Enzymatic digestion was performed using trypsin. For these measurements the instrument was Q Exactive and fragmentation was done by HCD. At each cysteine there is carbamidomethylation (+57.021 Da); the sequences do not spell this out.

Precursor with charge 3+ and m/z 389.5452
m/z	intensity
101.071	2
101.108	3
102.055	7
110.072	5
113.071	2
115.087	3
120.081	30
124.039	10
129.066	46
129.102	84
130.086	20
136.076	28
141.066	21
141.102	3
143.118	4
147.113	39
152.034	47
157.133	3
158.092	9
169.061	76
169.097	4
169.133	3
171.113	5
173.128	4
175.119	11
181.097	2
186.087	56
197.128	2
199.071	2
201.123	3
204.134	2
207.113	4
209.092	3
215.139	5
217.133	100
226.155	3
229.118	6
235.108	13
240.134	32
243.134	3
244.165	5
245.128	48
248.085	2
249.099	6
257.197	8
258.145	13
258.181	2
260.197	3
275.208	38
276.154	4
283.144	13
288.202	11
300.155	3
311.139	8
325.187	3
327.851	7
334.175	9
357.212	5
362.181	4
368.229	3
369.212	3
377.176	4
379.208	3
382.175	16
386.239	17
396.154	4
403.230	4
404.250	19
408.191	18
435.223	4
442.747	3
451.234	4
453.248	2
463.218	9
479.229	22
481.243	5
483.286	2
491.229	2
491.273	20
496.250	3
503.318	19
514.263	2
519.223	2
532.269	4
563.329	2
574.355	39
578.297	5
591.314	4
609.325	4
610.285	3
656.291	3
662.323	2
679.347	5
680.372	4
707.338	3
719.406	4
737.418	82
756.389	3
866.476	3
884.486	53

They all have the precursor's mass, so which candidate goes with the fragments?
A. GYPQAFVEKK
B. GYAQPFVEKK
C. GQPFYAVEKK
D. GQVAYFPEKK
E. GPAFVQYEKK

C, namely GQPFYAVEKK.

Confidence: very strong, 99%
Matched peaks: imm(Q) (101.071), imm(K) (101.108), imm(E) (102.055), imm(F) (120.081), y1-H2O (129.102), y1-NH3 (130.086), imm(Y) (136.076), AV-CO internal (143.118), y1 (147.113), a2 (158.092), b2-NH3 (169.061), AV internal (171.113), b2 (186.087), VE-CO internal (201.123), YA-CO internal (207.113), PF-CO internal (217.133), VE internal (229.118), YA internal (235.108), EK-H2O internal (240.134), PF internal (245.128), y2-H2O (257.197), EK internal (258.145), y2-NH3 (258.181), y2 (275.208), FY-CO internal (283.144), AVE internal (300.155), FY internal (311.139), y8³⁺ (327.851), YAV internal (334.175), VEK internal (357.212), y6²⁺ (369.212), FYA internal (382.175), y3-H2O (386.239), y3 (404.250), PFY internal (408.191), y7²⁺ (442.747), YAVE internal (463.218), PFYA internal (479.229), FYAV internal (481.243), y8²⁺ (491.273), y4 (503.318), y5 (574.355), PFYAV internal (578.297), PFYAVE internal (707.338), y6-H2O (719.406), y6 (737.418), y7-H2O (866.476), y7 (884.486)